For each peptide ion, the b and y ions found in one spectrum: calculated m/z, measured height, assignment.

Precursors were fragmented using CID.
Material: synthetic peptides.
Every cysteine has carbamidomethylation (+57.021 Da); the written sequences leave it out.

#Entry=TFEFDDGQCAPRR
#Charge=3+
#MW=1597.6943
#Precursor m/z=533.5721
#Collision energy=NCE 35
│ peak_mz │ Intensity │ assignment │
│ 166.114 │ 1 │ y2 2+ │
│ 175.119 │ 4 │ y1 │
│ 214.640 │ 1 │ y3 2+ │
│ 249.123 │ 161 │ b2 │
│ 250.159 │ 25 │ y4 2+ │
│ 330.174 │ 8 │ y5 2+ │
│ 331.220 │ 2 │ y2 │
│ 378.166 │ 52 │ b3 │
│ 394.203 │ 3 │ y6 2+ │
│ 422.714 │ 69 │ y7 2+ │
│ 428.273 │ 6 │ y3 │
│ 480.227 │ 44 │ y8 2+ │
│ 499.310 │ 3 │ y4 │
│ 525.234 │ 21 │ b4 │
│ 537.741 │ 6 │ y9 2+ │
│ 611.275 │ 257 │ y10 2+ │
│ 640.261 │ 11 │ b5 │
│ 659.341 │ 2 │ y5 │
│ 675.796 │ 999 │ y11 2+ │
│ 749.331 │ 38 │ y12 2+ │
│ 755.288 │ 7 │ b6 │
│ 787.399 │ 1 │ y6 │
│ 812.310 │ 1 │ b7 │
│ 844.421 │ 1 │ y7 │
│ 940.368 │ 1 │ b8 │
│ 959.448 │ 1 │ y8 │
│ 1100.399 │ 1 │ b9 │
│ 1171.436 │ 1 │ b10 │
│ 1268.489 │ 1 │ b11 │

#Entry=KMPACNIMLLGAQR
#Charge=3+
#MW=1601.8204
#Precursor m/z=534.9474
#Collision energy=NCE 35
│ peak_mz │ Intensity │ assignment │
│ 175.119 │ 114 │ y1 │
│ 179.101 │ 3 │ b3 2+ │
│ 216.122 │ 14 │ y4 2+ │
│ 260.143 │ 11 │ b2 │
│ 272.664 │ 41 │ y5 2+ │
│ 303.178 │ 39 │ y2 │
│ 329.206 │ 53 │ y6 2+ │
│ 351.657 │ 17 │ b6 2+ │
│ 357.195 │ 27 │ b3 │
│ 374.215 │ 70 │ y3 │
│ 394.726 │ 60 │ y7 2+ │
│ 408.199 │ 115 │ b7 2+ │
│ 428.233 │ 57 │ b4 │
│ 431.236 │ 404 │ y4 │
│ 451.268 │ 48 │ y8 2+ │
│ 473.719 │ 173 │ b8 2+ │
│ 508.289 │ 211 │ y9 2+ │
│ 530.261 │ 106 │ b9 2+ │
│ 544.320 │ 133 │ y5 │
│ 586.803 │ 310 │ b10 2+ │
│ 588.263 │ 134 │ b5 │
│ 588.305 │ 134 │ y10 2+ │
│ 615.314 │ 168 │ b11 2+ │
│ 623.823 │ 92 │ y11 2+ │
│ 657.404 │ 150 │ y6 │
│ 672.350 │ 123 │ y12 2+ │
│ 702.306 │ 60 │ b6 │
│ 737.870 │ 999 │ y13 2+ │
│ 788.445 │ 62 │ y7 │
│ 815.390 │ 29 │ b7 │
│ 901.529 │ 10 │ y8 │
│ 946.431 │ 5 │ b8 │
│ 1015.572 │ 1 │ y9 │
│ 1059.515 │ 16 │ b9 │
│ 1300.657 │ 1 │ b12 │

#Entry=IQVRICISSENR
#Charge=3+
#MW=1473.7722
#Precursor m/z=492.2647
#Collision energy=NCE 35
│ peak_mz │ Intensity │ assignment │
│ 175.119 │ 12 │ y1 │
│ 242.150 │ 125 │ b2 │
│ 249.163 │ 28 │ b4 2+ │
│ 253.122 │ 32 │ y4 2+ │
│ 289.162 │ 38 │ y2 │
│ 296.638 │ 27 │ y5 2+ │
│ 305.705 │ 11 │ b5 2+ │
│ 341.218 │ 23 │ b3 │
│ 353.180 │ 20 │ y6 2+ │
│ 385.721 │ 138 │ b6 2+ │
│ 418.204 │ 43 │ y3 │
│ 433.195 │ 37 │ y7 2+ │
│ 442.263 │ 55 │ b7 2+ │
│ 485.779 │ 115 │ b8 2+ │
│ 489.737 │ 1 │ y8 2+ │
│ 497.319 │ 14 │ b4 │
│ 505.237 │ 83 │ y4 │
│ 529.295 │ 13 │ b9 2+ │
│ 567.788 │ 101 │ y9 2+ │
│ 592.269 │ 200 │ y5 │
│ 610.404 │ 25 │ b5 │
│ 617.322 │ 999 │ y10 2+ │
│ 650.838 │ 36 │ b11 2+ │
│ 681.351 │ 255 │ y11 2+ │
│ 705.353 │ 52 │ y6 │
│ 770.434 │ 56 │ b6 │
│ 865.383 │ 6 │ y7 │
│ 883.518 │ 26 │ b7 │
│ 970.550 │ 3 │ b8 │
│ 978.467 │ 5 │ y8 │
│ 1057.582 │ 1 │ b9 │

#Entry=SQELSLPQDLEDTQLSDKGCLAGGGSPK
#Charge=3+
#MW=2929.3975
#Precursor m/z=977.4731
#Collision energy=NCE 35
│ peak_mz │ Intensity │ assignment │
│ 287.153 │ 1 │ y7 2+ │
│ 331.198 │ 1 │ y3 │
│ 343.695 │ 1 │ y8 2+ │
│ 345.140 │ 17 │ b3 │
│ 445.241 │ 3 │ y5 │
│ 452.221 │ 1 │ y10 2+ │
│ 458.225 │ 19 │ b4 │
│ 502.262 │ 5 │ y6 │
│ 516.269 │ 3 │ y11 2+ │
│ 545.257 │ 15 │ b5 │
│ 573.299 │ 2 │ y7 │
│ 573.782 │ 2 │ y12 2+ │
│ 617.298 │ 4 │ y13 2+ │
│ 658.341 │ 45 │ b6 │
│ 673.840 │ 6 │ y14 2+ │
│ 686.383 │ 3 │ y8 │
│ 737.870 │ 5 │ y15 2+ │
│ 755.393 │ 6 │ b7 │
│ 788.393 │ 17 │ y16 2+ │
│ 845.907 │ 10 │ y17 2+ │
│ 846.414 │ 10 │ y9 │
│ 883.452 │ 5 │ b8 │
│ 903.435 │ 9 │ y10 │
│ 998.479 │ 5 │ b9 │
│ 1024.484 │ 22 │ y20 2+ │
│ 1031.530 │ 8 │ y11 │
│ 1043.003 │ 2 │ b19 2+ │
│ 1088.513 │ 14 │ y21 2+ │
│ 1111.563 │ 1 │ b10 │
│ 1123.018 │ 7 │ b20 2+ │
│ 1137.039 │ 999 │ y22 2+ │
│ 1146.557 │ 5 │ y12 │
│ 1179.560 │ 3 │ b21 2+ │
│ 1193.581 │ 161 │ y23 2+ │
│ 1215.079 │ 4 │ b22 2+ │
│ 1233.589 │ 3 │ y13 │
│ 1237.097 │ 307 │ y24 2+ │
│ 1240.606 │ 6 │ b11 │
│ 1243.589 │ 7 │ b23 2+ │
│ 1293.639 │ 112 │ y25 2+ │
│ 1300.611 │ 8 │ b25 2+ │
│ 1355.633 │ 4 │ b12 │
│ 1358.161 │ 118 │ y26 2+ │
│ 1456.680 │ 1 │ b13 │
│ 1474.732 │ 1 │ y15 │
│ 1575.780 │ 2 │ y16 │
│ 1584.739 │ 1 │ b14 │
│ 1690.807 │ 1 │ y17 │
│ 1697.823 │ 1 │ b15 │
│ 1784.855 │ 1 │ b16 │
│ 1899.882 │ 1 │ b17 │

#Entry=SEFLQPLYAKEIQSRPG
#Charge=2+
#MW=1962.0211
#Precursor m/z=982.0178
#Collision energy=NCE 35
│ peak_mz │ Intensity │ assignment │
│ 329.193 │ 8 │ y3 │
│ 364.150 │ 110 │ b3 │
│ 416.225 │ 24 │ y4 │
│ 457.756 │ 5 │ y8 2+ │
│ 477.234 │ 51 │ b4 │
│ 493.275 │ 3 │ y9 2+ │
│ 544.284 │ 48 │ y5 │
│ 574.807 │ 10 │ y10 2+ │
│ 589.316 │ 10 │ b10 2+ │
│ 605.293 │ 22 │ b5 │
│ 631.349 │ 8 │ y11 2+ │
│ 657.368 │ 117 │ y6 │
│ 679.875 │ 156 │ y12 2+ │
│ 702.346 │ 18 │ b6 │
│ 710.380 │ 14 │ b12 2+ │
│ 743.904 │ 27 │ y13 2+ │
│ 774.409 │ 19 │ b13 2+ │
│ 786.410 │ 121 │ y7 │
│ 800.446 │ 56 │ y14 2+ │
│ 815.430 │ 18 │ b7 │
│ 817.925 │ 2 │ b14 2+ │
│ 873.981 │ 158 │ y15 2+ │
│ 895.975 │ 216 │ b15 2+ │
│ 914.505 │ 116 │ y8 │
│ 938.502 │ 51 │ y16 2+ │
│ 944.502 │ 26 │ b16 2+ │
│ 985.543 │ 34 │ y9 │
│ 1049.530 │ 31 │ b9 │
│ 1148.606 │ 145 │ y10 │
│ 1177.625 │ 6 │ b10 │
│ 1261.690 │ 39 │ y11 │
│ 1306.668 │ 61 │ b11 │
│ 1358.743 │ 999 │ y12 │
│ 1419.752 │ 44 │ b12 │
│ 1486.801 │ 81 │ y13 │
│ 1547.810 │ 13 │ b13 │
│ 1599.885 │ 5 │ y14 │
│ 1634.842 │ 3 │ b14 │
│ 1746.954 │ 2 │ y15 │
│ 1790.944 │ 1 │ b15 │